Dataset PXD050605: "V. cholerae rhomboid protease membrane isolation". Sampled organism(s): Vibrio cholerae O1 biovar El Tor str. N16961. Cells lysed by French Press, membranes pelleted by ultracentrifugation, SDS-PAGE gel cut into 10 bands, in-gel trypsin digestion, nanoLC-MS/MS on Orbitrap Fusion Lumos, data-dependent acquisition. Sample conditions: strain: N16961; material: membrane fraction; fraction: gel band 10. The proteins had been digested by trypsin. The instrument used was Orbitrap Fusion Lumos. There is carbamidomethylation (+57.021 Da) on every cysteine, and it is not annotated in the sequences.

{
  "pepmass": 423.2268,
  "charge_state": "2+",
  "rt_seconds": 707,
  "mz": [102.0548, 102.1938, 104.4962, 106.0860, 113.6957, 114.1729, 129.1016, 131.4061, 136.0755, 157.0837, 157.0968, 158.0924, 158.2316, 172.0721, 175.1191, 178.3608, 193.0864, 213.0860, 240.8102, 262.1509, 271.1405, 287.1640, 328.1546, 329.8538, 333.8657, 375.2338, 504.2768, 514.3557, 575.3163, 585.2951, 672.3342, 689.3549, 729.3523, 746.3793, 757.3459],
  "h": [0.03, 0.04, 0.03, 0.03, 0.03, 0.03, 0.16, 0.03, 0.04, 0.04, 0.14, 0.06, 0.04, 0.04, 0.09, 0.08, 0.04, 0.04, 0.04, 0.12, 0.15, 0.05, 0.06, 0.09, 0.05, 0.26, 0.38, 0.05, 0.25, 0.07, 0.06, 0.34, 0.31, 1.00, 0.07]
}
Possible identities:
- VGNAEISR (0.99)
Mods: none | Molecular formula: C34H60N12O13 | Monoisotopic mass: 844.4403 Da | Explained intensity: 78% | Taxon: Vibrio cholerae | Precursor neutral mass: 844.439 Da
Ion assignments:
- E immonium, 102.0548
- a2+, 129.1016
- b2+, 157.0968
- y1-NH3+, 158.0924
- int(GN), 172.0721
- y1+, 175.1191
- y2+, 262.1509
- b3+, 271.1405
- y3+, 375.2338
- y4+, 504.2768
- y5+, 575.3163
- y6-NH3+, 672.3342
- y6+, 689.3549
- y7-NH3+, 729.3523
- y7+, 746.3793